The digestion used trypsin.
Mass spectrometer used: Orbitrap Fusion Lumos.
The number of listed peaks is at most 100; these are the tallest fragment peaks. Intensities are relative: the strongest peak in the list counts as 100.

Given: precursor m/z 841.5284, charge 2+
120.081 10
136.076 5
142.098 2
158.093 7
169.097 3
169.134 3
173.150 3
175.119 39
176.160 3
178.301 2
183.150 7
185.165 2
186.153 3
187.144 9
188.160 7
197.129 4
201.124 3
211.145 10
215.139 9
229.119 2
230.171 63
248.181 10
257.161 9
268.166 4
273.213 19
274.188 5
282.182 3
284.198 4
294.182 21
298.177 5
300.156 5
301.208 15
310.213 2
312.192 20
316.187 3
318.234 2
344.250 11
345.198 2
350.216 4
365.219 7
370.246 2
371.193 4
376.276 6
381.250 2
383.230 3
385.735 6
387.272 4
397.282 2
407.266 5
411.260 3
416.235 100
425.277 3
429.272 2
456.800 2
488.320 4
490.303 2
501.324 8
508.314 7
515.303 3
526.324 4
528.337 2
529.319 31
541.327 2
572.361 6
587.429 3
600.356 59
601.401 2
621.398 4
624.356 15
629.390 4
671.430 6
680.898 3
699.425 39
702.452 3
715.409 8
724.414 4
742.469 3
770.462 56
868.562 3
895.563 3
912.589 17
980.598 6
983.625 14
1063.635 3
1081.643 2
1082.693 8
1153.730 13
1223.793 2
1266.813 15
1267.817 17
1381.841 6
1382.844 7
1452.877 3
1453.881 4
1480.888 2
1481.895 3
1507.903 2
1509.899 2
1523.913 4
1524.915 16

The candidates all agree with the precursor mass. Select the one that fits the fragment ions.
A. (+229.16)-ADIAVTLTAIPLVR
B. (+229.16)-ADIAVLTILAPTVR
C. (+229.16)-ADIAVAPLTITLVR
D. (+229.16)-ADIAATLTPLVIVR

Option C. Matches among the b and y ions: 14 for A, 13 for B, 21 for C and 12 for D.

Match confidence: 99%
Labelled peaks:
- 158.093: y1-NH3+
- 169.097: int(AP)
- 175.119: y1+
- 183.150: int(PL-CO)
- 187.144: int(LT-CO)
- 197.129: int(LT-H2O)
- 201.124: int(DI-CO)
- 211.145: int(PL)
- 215.139: int(LT)
- 229.119: int(DI)
- 230.171: tag ion
- 257.161: y2-NH3+
- 268.166: int(VAP)
- 273.213: a1+
- 274.188: y2+
- 282.182: int(APL)
- 284.198: int(IAV)
- 294.182: int(PLT-H2O)
- 298.177: int(TIT-H2O)
- 300.156: int(DIA)
- 301.208: b1+
- 312.192: int(PLT)
- 316.187: int(TIT)
- 370.246: y3-NH3+
- 381.250: int(VAPL)
- 383.230: int(APLT)
- 387.272: y3+
- 416.235: b2+
- 425.277: int(PLTI)
- 429.272: int(LTIT)
- 456.800: y8++
- 488.320: y4+
- 501.324: a3+
- 526.324: int(PLTIT)
- 529.319: b3+
- 572.361: a4+
- 600.356: b4+
- 601.401: y5+
- 671.430: a5+
- 699.425: b5+
- 702.452: y6+
- 742.469: a6+
- 770.462: b6+
- 895.563: y8-NH3+
- 912.589: y8+
- 980.598: b8+
- 983.625: y9+
- 1063.635: b9-H2O+
- 1081.643: b9+
- 1082.693: y10+
- 1153.730: y11+
- 1266.813: y12+
- 1267.817: y12+ 13C
- 1381.841: y13+
- 1382.844: y13+ 13C